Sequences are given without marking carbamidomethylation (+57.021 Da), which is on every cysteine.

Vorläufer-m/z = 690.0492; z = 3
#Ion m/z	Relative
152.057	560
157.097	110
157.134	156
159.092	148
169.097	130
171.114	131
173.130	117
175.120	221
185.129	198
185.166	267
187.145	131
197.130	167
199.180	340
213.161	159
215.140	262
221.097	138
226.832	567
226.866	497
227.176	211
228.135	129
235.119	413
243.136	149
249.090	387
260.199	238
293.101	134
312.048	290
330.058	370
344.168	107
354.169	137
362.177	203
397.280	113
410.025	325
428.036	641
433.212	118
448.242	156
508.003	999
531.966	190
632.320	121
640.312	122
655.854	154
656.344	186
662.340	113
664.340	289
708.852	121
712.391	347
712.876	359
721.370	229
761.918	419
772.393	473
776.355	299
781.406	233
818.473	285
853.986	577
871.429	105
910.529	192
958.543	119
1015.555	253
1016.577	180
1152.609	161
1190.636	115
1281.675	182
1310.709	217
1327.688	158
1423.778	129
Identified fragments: y2 +LK 260.199; y3++ +L 187.145; y8 958.543; y9 +G 1015.555; y10 +H 1152.609; y12 +GT 1310.709; y12++ 655.854; y13 +I 1423.778; y13++ 712.391; y14++ +V 761.918; y15++ +I 818.473; y16++ +A 853.986; y17++ +I 910.529; b2 +M[Oxidation]T 249.090; b3 +I 362.177; b4 +A 433.212; b3-H2O 344.168; a2 221.097; int IAIV 397.280; imm(W) 159.092
Call: M[Oxidation]TIAIVIGTHGWAAEQLLK
Certainty: secure
Alternative assignments: none
Modifications: oxidation on M1; Error: +3.4 ppm; Backbone bonds with an ion: 11 of 18; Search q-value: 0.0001; Protein match: PTS system mannose-specific EIIAB component (manX, P69799); Measured neutral mass: 2067.126 Da; Order taken from the database: M1-T2, G8-T9, W12-Q16, L18-K19

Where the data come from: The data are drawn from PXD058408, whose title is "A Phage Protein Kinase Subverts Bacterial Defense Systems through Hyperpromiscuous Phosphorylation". Sample: Escherichia coli. The sample: material: cells. Protease: trypsin. MS2 fragmentation method: HCD.